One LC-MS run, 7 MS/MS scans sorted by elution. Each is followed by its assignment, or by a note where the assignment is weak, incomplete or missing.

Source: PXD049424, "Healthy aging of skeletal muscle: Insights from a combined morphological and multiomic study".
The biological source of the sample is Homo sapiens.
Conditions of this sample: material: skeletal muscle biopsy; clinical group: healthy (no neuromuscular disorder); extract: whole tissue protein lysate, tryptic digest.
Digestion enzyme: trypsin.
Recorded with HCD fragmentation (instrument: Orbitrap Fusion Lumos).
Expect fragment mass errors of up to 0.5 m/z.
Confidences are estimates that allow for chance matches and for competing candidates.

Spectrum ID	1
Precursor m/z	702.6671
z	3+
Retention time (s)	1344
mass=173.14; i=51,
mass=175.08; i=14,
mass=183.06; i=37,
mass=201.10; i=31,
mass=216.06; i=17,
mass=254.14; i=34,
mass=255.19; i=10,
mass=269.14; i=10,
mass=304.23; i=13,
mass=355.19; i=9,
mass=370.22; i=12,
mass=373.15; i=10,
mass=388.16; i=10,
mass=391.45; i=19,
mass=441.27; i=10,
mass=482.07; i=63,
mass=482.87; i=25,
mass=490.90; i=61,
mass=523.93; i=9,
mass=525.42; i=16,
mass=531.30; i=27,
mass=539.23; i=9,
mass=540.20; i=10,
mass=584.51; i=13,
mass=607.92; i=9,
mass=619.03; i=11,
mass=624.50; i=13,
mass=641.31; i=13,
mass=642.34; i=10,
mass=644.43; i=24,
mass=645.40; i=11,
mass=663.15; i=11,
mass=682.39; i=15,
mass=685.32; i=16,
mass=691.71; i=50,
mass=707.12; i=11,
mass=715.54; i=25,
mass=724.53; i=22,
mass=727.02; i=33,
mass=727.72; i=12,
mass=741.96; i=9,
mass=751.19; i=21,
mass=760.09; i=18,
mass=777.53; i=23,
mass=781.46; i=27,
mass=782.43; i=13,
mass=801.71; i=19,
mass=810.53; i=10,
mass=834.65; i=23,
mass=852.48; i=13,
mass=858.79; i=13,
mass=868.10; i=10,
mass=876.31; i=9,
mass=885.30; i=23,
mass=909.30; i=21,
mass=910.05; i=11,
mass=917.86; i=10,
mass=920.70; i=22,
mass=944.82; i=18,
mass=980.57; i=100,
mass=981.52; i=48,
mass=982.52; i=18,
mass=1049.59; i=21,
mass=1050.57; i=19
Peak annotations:
| m/z | ion |
|---|---|
| 173.14 | a2 |
| 175.08 | y1 |
| 183.06 | b2-H2O |
| 201.10 | b2 |
| 254.14 | b3-H2O |
| 304.23 | y2 |
| 355.19 | b4-H2O |
| 373.15 | b4 |
| 391.45 | y6++ |
| 490.90 | y8++ |
| 531.30 | y4 |
| 641.31 | b7-H2O |
| 644.43 | y5 |
| 645.40 | y5 isotope |
| 724.53 | y13++ |
| 760.09 | y14++ |
| 781.46 | y6 |
| 782.43 | y6 isotope |
| 810.53 | y15++ |
| 852.48 | y7 |
| 917.86 | y17++ |
| 980.57 | y8 |
| 981.52 | y8 isotope |
Proposed peptide: VTATNTAGSTSC[+31.9898]QAHLQVER 35%; alternatively anything else 65%

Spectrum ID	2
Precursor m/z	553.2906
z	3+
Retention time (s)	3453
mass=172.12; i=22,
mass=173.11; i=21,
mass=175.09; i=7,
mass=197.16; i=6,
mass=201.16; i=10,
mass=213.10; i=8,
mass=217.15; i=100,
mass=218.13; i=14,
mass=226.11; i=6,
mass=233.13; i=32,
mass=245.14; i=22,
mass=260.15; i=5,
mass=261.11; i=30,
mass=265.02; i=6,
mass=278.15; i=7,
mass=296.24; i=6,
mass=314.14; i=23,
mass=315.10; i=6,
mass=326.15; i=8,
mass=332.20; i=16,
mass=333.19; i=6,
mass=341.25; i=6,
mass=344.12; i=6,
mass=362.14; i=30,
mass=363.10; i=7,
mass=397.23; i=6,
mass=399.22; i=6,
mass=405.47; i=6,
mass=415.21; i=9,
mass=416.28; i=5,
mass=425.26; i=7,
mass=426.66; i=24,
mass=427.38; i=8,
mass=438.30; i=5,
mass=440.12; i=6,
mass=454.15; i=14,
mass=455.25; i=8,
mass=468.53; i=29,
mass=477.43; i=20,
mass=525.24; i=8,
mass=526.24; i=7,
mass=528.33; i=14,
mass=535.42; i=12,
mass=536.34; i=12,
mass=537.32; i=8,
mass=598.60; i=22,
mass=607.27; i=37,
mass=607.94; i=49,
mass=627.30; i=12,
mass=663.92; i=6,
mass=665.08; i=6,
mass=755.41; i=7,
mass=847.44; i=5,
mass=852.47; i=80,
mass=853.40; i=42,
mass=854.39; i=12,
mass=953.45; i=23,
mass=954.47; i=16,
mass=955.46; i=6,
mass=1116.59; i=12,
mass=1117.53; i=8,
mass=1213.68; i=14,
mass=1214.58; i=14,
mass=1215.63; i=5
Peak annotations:
| m/z | ion |
|---|---|
| 175.09 | y1 |
| 217.15 | a2 |
| 245.14 | b2 |
| 260.15 | y2-H2O |
| 261.11 | y2-NH3 |
| 278.15 | y2 |
| 314.14 | b3-H2O or y5++ |
| 332.20 | b3 |
| 397.23 | y3-H2O |
| 415.21 | y3 |
| 426.66 | y7++ |
| 477.43 | y8++ |
| 528.33 | y4 |
| 607.27 | y10++ |
| 627.30 | y5 |
| 663.92 | y11++ |
| 755.41 | y6 |
| 852.47 | y7 |
| 853.40 | y7 isotope |
| 953.45 | y8 |
| 954.47 | y8 isotope |
| 1116.59 | y9 |
| 1117.53 | y9 isotope |
| 1213.68 | y10 |
| 1214.58 | y10 isotope |
Proposed peptide: MISLPYTPQVIHCR 90%

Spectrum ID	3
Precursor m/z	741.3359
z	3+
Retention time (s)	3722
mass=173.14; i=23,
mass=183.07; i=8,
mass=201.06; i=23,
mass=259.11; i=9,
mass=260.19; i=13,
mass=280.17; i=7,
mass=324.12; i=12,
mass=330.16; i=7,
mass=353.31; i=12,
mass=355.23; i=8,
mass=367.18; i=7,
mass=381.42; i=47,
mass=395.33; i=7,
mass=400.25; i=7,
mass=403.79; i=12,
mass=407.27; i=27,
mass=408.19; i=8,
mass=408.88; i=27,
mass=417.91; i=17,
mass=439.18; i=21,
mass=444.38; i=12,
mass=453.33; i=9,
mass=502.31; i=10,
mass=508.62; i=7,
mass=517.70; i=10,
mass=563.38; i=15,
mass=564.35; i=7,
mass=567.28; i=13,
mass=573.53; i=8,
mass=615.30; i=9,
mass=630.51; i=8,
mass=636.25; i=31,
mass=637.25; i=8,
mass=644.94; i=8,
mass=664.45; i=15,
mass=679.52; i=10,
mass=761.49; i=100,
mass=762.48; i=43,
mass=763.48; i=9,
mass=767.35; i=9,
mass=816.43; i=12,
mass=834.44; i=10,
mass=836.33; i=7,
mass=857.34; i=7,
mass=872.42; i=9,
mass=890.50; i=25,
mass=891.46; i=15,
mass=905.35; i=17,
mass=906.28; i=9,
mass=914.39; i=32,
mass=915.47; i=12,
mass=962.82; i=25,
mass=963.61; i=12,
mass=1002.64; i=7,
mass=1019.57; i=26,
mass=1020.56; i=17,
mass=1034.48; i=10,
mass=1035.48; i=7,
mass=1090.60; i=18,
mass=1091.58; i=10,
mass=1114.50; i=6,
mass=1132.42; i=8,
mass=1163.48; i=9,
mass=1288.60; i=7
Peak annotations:
| m/z | ion |
|---|---|
| 173.14 | a2 |
| 183.07 | b2-H2O |
| 201.06 | b2 |
| 260.19 | y2 |
| 280.17 | b3-H2O |
| 367.18 | a4 |
| 381.42 | y7++ |
| 395.33 | b4 |
| 407.27 | y3 |
| 408.19 | y3 isotope |
| 517.70 | b10-H3PO4++ |
| 563.38 | y5 |
| 564.35 | y5 isotope |
| 644.94 | y12++ |
| 664.45 | y6 |
| 679.52 | y13-H3PO4++ |
| 761.49 | y7 |
| 762.48 | y7 isotope |
| 767.35 | b7 |
| 836.33 | b8-H3PO4 |
| 872.42 | y8-H2O |
| 890.50 | y8 |
| 891.46 | y8 isotope |
| 914.39 | y16++ |
| 962.82 | y17++ or y18-H3PO4++ |
| 1019.57 | y9 |
| 1020.56 | y9 isotope |
| 1034.48 | b10-H3PO4 |
| 1035.48 | b10-H3PO4 isotope |
| 1090.60 | y10 |
| 1091.58 | y10 isotope |
| 1114.50 | b10-H2O |
| 1132.42 | b10 |
| 1288.60 | y12 |
Proposed peptide: EAPPEDQS[Phospho]PTAEEPTGVFLK 98%
Monoisotopic mass: 2220.9828 Da | Stretches of unproven order: E1-A2, E5-Q7, P9-T10, G16-V17, L19-K20

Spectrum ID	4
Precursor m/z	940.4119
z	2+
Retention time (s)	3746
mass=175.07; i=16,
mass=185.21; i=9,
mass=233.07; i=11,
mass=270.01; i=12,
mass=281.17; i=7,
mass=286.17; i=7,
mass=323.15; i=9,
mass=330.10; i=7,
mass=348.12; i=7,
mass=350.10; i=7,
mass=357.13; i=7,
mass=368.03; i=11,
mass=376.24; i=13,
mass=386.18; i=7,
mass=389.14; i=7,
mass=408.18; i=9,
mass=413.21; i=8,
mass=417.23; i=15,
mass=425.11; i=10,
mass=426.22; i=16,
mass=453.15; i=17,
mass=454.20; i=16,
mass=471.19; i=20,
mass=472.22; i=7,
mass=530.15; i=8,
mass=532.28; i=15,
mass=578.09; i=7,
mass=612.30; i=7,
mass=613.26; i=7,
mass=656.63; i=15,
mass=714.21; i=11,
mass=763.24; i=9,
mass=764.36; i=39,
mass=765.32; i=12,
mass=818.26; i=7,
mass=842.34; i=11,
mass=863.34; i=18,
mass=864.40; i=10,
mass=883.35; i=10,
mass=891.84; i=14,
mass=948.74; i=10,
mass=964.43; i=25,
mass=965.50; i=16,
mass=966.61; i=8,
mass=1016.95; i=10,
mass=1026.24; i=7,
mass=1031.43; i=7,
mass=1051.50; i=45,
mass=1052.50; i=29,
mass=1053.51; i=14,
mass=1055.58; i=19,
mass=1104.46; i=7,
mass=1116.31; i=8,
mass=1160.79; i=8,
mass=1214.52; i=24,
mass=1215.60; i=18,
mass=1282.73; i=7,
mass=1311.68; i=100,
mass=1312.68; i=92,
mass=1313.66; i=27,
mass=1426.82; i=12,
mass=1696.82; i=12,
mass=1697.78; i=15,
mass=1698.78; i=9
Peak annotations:
| m/z | ion |
|---|---|
| 175.07 | y1 |
| 281.17 | b2 |
| 350.10 | b3-H2O |
| 357.13 | b4-H3PO4 |
| 368.03 | b3 |
| 417.23 | y3 |
| 471.19 | b5-H3PO4 |
| 472.22 | b5-H3PO4 isotope |
| 532.28 | y4 |
| 656.63 | y11++ |
| 764.36 | y6 |
| 765.32 | y6 isotope |
| 818.26 | b8-H3PO4 |
| 863.34 | y7 |
| 864.40 | y7 isotope |
| 964.43 | y8 |
| 965.50 | y8 isotope |
| 1051.50 | y9 |
| 1052.50 | y9 isotope |
| 1116.31 | b10 |
| 1214.52 | y10 |
| 1215.60 | y10 isotope |
| 1311.68 | y11 |
| 1312.68 | y11 isotope |
Proposed peptide: IS[Phospho]SSNPYSTVTMDELR 70%; alternatively ISS[Phospho]SNPYSTVTMDELR 25%

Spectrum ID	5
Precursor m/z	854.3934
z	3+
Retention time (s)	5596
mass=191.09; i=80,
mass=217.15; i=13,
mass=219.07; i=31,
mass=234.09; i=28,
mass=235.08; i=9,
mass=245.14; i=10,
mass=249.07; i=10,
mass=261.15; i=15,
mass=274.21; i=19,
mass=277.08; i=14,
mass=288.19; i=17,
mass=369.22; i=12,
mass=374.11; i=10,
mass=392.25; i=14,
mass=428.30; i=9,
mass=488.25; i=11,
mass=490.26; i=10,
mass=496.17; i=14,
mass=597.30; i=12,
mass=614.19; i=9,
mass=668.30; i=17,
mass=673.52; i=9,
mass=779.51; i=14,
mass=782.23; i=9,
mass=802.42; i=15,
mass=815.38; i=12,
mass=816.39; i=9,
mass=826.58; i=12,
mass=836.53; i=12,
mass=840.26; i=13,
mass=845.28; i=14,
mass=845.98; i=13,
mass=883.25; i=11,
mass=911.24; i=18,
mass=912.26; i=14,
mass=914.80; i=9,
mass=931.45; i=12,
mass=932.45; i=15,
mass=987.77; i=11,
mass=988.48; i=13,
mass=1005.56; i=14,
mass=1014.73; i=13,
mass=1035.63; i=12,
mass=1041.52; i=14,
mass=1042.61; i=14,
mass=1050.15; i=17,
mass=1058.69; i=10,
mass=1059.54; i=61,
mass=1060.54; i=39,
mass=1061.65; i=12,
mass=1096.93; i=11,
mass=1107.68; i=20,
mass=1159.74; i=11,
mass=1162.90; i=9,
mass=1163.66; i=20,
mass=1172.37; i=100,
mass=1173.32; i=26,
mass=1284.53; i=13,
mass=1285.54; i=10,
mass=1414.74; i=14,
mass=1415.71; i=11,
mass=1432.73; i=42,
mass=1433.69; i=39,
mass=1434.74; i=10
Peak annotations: no assignments
Proposed peptide: not identified

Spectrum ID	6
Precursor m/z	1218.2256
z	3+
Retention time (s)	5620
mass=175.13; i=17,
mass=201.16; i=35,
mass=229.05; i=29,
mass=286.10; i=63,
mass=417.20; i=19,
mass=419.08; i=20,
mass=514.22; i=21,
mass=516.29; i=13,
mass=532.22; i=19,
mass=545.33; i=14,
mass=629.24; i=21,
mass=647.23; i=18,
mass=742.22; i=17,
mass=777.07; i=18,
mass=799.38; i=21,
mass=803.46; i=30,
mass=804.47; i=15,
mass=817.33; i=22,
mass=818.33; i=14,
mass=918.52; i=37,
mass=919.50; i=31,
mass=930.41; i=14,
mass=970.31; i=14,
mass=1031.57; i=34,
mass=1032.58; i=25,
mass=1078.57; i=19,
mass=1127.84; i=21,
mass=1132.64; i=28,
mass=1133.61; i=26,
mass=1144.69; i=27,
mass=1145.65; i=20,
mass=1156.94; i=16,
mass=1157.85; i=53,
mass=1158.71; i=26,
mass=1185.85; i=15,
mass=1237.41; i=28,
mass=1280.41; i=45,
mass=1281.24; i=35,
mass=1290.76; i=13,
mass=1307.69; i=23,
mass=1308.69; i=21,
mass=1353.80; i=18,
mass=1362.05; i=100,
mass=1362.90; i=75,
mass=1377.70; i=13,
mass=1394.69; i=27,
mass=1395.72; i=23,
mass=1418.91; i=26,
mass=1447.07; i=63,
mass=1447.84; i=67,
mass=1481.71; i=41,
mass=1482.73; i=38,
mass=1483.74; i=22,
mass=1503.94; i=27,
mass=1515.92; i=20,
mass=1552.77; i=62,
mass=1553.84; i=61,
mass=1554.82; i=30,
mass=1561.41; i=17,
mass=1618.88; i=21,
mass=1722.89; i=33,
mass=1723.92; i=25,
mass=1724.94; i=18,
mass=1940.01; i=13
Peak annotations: no assignments
Proposed peptide: none found

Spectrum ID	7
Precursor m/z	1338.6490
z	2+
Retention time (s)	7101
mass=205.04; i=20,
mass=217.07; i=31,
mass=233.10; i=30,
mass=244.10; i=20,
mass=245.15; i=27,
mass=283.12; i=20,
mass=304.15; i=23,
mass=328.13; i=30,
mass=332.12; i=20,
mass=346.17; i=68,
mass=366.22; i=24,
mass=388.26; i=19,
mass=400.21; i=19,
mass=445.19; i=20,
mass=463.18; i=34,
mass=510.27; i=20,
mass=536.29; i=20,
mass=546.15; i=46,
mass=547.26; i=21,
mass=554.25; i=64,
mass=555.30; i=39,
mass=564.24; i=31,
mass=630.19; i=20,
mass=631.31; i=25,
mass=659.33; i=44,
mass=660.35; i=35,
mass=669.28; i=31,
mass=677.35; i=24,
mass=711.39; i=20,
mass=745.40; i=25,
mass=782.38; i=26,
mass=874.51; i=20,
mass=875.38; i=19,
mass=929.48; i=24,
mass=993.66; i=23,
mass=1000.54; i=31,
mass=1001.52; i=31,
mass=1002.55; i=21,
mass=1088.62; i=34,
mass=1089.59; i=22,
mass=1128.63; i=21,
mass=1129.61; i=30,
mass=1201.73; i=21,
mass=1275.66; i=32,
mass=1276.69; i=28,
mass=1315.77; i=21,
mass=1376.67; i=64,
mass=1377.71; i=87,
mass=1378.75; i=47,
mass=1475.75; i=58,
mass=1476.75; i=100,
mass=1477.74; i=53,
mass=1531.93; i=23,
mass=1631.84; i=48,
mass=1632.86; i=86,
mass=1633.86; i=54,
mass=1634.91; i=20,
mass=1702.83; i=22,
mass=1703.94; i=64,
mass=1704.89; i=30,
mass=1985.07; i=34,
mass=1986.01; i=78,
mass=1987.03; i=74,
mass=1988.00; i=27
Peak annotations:
| m/z | ion |
|---|---|
| 217.07 | a2 |
| 245.15 | b2 |
| 328.13 | b3-H2O |
| 346.17 | b3 |
| 536.29 | y4-H2O |
| 554.25 | y4 |
| 669.28 | y5 |
| 782.38 | y6 |
| 929.48 | y7 |
| 993.66 | y18++ |
| 1000.54 | y8 |
| 1128.63 | y9 |
| 1275.66 | y10 |
| 1276.69 | y10 isotope |
| 1376.67 | y11 |
| 1475.75 | y12 |
| 1631.84 | y14 |
| 1702.83 | y15 |
| 1986.01 | y18 |
| 1987.03 | y18 isotope |
Proposed peptide: IMTMVDPN[Deamidated]AAGVVTFQAFIDFMTR 35%; alternatively IMTMVDPNAAGVVTFQ[Deamidated]AFIDFMTR 5%; alternatively anything else 60%